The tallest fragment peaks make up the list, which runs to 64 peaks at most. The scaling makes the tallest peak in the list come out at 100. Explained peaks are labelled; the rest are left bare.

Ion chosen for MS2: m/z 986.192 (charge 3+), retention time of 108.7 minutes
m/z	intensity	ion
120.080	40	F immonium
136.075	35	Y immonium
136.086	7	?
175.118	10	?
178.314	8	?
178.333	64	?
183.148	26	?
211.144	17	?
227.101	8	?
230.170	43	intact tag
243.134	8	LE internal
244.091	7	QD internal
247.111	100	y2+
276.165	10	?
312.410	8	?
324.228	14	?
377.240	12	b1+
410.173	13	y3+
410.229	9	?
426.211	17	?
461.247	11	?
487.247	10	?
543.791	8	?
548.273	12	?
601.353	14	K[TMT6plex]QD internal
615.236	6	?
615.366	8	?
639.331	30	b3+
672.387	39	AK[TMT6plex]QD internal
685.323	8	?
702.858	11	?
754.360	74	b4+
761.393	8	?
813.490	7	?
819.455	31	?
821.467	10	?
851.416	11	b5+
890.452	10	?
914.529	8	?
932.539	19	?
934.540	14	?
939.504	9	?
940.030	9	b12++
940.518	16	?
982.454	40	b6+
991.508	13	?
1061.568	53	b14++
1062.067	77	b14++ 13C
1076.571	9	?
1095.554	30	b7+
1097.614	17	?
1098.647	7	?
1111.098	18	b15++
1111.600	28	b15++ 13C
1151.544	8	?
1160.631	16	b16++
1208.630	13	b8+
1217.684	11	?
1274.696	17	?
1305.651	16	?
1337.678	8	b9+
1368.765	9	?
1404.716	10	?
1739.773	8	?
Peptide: [TMT6plex]-FFDDPMLLELAK[TMT6plex]QDVVLNYPM [99%]
PTMs: a TMT 6/10/11-plex tag on the N-terminus and a TMT 6/10/11-plex tag on K12
Calculated mass: 2955.5532 Da
Intensity explained: 58%
Bonds covered: 14 of 20
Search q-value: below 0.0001
Source protein: 116 kDa U5 small nuclear ribonucleoprotein component (EFTUD2, Q15029)
Location: 952-972
Taxon: Homo sapiens
Residues the ladder does not order: F2-D3, L10-K12, Q13-D14, L17-N18, P20-M21

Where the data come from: Source species: Homo sapiens. Sample details: material: cultured cells. Protease: trypsin. Measured on Orbitrap Fusion Lumos (HCD).